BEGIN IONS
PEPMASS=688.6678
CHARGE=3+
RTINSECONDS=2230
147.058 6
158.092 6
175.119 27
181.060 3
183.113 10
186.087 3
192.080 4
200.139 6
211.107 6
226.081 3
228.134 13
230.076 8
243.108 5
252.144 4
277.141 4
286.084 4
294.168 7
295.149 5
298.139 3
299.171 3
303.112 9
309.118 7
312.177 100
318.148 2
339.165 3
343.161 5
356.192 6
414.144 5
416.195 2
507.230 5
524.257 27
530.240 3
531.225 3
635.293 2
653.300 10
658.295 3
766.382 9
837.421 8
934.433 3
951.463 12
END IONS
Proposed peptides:
  LNQC[+71.0371]QLDNINALEPDHR - 90%
Formula: C85H138N28O30S
Calculated mass: 2062.9854 Da
Share of listed intensity explained: 85%
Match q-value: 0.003
Measured neutral mass: 2062.982 Da
Explained peaks: 312.177 is y2; 524.257 is y4; 175.119 is y1; 228.134 is b2; 951.463 is y8; 653.300 is y5; 303.112 is int. QC[+71.0371]; 766.382 is y6; 837.421 is y7; 230.076 is int. DN; 294.168 is y2-H2O; 158.092 is y1-NH3; 200.139 is a2; 356.192 is b3; 211.107 is b2-NH3; 243.108 is int. NQ; 507.230 is y4-NH3; 295.149 is y2-NH3; 343.161 is int. LDN; 299.171 is int. INA; 339.165 is b3-NH3; 186.087 is int. NA; 934.433 is y8-NH3; 531.225 is int. C[+71.0371]QLD; 658.295 is b5; 530.240 is b4; 318.148 is y5-H2O 2+; 635.293 is y5-H2O; 416.195 is int. C[+71.0371]QL

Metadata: enzyme=trypsin. The fragments were produced by HCD.